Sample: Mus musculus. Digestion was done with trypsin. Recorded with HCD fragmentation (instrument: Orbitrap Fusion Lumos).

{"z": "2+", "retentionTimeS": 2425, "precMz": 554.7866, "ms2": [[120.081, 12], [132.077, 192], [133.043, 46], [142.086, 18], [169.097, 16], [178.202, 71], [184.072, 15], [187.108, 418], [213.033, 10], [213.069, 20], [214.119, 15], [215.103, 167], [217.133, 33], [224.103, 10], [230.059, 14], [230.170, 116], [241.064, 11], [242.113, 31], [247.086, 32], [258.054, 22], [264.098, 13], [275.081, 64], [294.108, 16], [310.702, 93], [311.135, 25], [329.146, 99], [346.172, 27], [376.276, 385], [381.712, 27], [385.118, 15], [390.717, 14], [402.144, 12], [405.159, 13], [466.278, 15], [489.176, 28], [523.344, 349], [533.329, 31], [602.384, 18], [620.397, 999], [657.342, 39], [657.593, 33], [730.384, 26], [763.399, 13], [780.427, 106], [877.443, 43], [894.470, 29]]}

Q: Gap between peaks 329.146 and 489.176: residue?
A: gap=160.030; residue=cysteine (C) with carbamidomethylation; residue mass=160.031

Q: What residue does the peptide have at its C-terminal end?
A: K = lysine.

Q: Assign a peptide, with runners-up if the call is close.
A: DVNC[+57.0215]PFK[+229.1629]
Conf.: confident

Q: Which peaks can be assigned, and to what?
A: y3 (620.397); a2 (187.108); y1 (376.276); y2 (523.344); b2 (215.103); whole tag (230.170); y4 (780.427); b3 (329.146); internal-NC[+57.0215] (275.081); C(cam) immonium (133.043); y5-NH3 (877.443); internal-NC[+57.0215]-CO (247.086); y5 (894.470); b4 (489.176); b3-H2O (311.135); y3-H2O (602.384); internal-VN (214.119); y4(2+) (390.717); internal-C[+57.0215]PF (405.159); y4-NH3 (763.399); F immonium (120.081)

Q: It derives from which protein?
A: RNA transcription, translation and transport factor protein (RTRAF, Q9CQE8), residues 66 to 72.

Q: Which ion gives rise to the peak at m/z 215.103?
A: m/z 215.103: b2, the first 2 residues (DV), charge 1+.

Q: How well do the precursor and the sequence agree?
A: theoretical_mz=554.7866; error=+0.1 ppm.

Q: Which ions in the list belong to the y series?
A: y1, y2, y3, y4 and y5.